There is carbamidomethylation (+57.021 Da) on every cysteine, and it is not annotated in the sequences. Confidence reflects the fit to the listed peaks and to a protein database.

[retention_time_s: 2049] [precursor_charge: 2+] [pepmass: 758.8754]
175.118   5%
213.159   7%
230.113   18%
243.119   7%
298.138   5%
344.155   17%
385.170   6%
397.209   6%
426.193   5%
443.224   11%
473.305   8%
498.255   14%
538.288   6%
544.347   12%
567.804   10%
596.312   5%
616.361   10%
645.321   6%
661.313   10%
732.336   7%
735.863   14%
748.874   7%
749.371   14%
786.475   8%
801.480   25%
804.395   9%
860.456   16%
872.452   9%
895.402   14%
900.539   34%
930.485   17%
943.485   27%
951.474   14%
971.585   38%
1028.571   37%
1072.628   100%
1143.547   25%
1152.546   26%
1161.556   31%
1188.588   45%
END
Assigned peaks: 426.19 is b5-NH3 | 443.22 is b5 | 498.26 is y4 | 645.32 is y5 | 872.45 is y7 | 943.49 is y8 | 1143.55 is y10-H2O | 1161.56 is y10
ID: GVAQSMALNFYTSK (90%)
Modified residues: none
Calculated monoisotopic mass: 1515.7392 Da
Explained intensity: 19%
Bonds covered: 6 of 13
From protein: DUF155 domain-containing protein (PPAR00522_LOCUS354, A0A7S0UN55)
Residues whose order the peaks leave open: G1-Q4, L8-N9, Y11-K14

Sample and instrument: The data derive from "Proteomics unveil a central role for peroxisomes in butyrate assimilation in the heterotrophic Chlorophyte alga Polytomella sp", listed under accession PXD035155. The sample analysed here came from Polytomella sp. SAG 198.80. Conditions of this sample: strain: SAG 198.80; material: cells; medium: HBP medium with butyrate (1 gC/L); time: exponential growth phase. Digestion enzyme: trypsin. The mass spectrometer used for acquisition was Q Exactive HF.